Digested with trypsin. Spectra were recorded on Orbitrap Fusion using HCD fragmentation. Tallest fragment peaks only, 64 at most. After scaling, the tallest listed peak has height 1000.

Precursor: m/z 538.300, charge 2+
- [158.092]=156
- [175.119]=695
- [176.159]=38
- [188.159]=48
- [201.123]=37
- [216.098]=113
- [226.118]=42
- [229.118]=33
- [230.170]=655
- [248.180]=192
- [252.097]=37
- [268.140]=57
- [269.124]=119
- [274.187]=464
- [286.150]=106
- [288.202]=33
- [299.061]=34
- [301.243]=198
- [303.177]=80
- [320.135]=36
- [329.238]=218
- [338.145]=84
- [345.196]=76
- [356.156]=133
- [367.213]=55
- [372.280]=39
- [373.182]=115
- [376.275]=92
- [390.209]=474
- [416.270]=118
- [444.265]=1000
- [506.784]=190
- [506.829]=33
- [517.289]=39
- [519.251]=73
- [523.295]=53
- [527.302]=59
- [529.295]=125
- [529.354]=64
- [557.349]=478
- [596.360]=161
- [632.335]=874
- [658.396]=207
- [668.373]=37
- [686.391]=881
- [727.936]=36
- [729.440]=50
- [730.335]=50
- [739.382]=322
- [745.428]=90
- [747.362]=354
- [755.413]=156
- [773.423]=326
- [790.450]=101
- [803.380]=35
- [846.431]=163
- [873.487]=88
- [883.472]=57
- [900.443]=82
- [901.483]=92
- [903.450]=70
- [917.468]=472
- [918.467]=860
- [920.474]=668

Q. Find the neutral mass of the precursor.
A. In daltons, 1074.585, from (m/z − 1.00728) × 2.

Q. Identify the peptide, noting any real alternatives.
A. (tmt)-VDLESQR (prob. 99%)

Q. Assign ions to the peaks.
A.
- y1+, 175.119
- y2+, 303.177
- y3+, 390.209
- y4+, 519.251
- y5+, 632.335
- y6+, 747.362
- b1+, 329.238
- b2+, 444.265
- b3+, 557.349
- b4+, 686.391
- b5+, 773.423
- b6+, 901.483
- y1-NH3+, 158.092
- y2-NH3+, 286.150
- y3-NH3+, 373.182
- y6-NH3+, 730.335
- b5-H2O+, 755.413
- b6-H2O+, 883.472
- a1+, 301.243
- a2+, 416.270
- a3+, 529.354
- a4+, 658.396
- a5+, 745.428
- a6+, 873.487
- precursor-H2O++, 529.295
- DL-CO internal, 201.123
- SQ internal, 216.098
- DL internal, 229.118
- cleaved tag, 230.170

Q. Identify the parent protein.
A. small monomeric GTPase (Ric, Q8MT34), residues 174 to 180.

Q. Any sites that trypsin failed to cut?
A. Zero.